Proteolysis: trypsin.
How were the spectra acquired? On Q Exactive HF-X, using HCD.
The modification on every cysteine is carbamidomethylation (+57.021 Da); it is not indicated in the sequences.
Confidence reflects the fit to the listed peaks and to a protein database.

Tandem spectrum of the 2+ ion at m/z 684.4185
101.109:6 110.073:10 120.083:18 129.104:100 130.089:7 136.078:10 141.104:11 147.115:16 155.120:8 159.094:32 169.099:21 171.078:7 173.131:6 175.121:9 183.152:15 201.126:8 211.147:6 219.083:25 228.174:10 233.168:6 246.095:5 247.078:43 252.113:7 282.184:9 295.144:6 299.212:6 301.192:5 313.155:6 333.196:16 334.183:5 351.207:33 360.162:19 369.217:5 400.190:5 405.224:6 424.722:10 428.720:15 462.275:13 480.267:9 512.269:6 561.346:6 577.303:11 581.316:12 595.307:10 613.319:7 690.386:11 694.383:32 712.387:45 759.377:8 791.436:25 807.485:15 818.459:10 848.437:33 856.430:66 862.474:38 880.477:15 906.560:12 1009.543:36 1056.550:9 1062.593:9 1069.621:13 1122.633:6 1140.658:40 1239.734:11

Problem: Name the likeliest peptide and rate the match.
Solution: KVAYVILTFWK - almost certain

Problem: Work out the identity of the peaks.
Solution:
101.109 → a1
120.083 → immonium F
129.104 → y1-H2O
130.089 → y1-NH3
136.078 → immonium Y
147.115 → y1
159.094 → immonium W
211.147 → b2-NH3
228.174 → b2
282.184 → b3-NH3
299.212 → b3
333.196 → y2
334.183 → int VAY
462.275 → b4
480.267 → y3
561.346 → b5
581.316 → y4
807.485 → y6
906.560 → y7
1069.621 → y8
1140.658 → y9
1239.734 → y10
Looks chimeric with: DMLFATLDTSVR [z=2] - y1 175.121, b2 247.078, b3 360.162, y5 577.303, y6 690.386, y7 791.436, y8 862.474, y9 1009.543, y10 1122.633